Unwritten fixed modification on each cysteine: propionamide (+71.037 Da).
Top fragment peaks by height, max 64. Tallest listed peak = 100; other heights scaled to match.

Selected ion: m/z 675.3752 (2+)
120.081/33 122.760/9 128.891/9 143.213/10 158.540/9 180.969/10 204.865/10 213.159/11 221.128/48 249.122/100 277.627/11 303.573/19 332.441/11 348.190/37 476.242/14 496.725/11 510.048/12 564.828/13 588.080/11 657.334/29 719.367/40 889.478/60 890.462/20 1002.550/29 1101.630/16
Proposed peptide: TFVIGISGVTNGGK
Conf.: very likely
Modified residues: none; Calculated mass: 1348.7351 Da; Error: +0.6 ppm; Bonds covered: 5 of 13; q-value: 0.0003; Source protein: Nicotinamide riboside kinase 1 (NMRK1, A0A3Q1M5Y0); Organism: Bos taurus; Observed mass: 1348.736 Da
Peaks accounted for:
ion	m/z
b2	249.122
y10	889.478
a2	221.128
y8	719.367
b3	348.190
imm(F)	120.081
y11	1002.550
y12	1101.630
y5	476.242
internal VI	213.159

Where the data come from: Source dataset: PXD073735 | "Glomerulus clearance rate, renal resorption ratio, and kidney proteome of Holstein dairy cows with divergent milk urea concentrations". Sample from Bos taurus. The sample: strain: German Holstein; material: kidney cortex and medulla; medium: total mixed ration, 15% crude protein. Peptides were generated by digestion with trypsin. The instrument in this experiment was Q Exactive HF.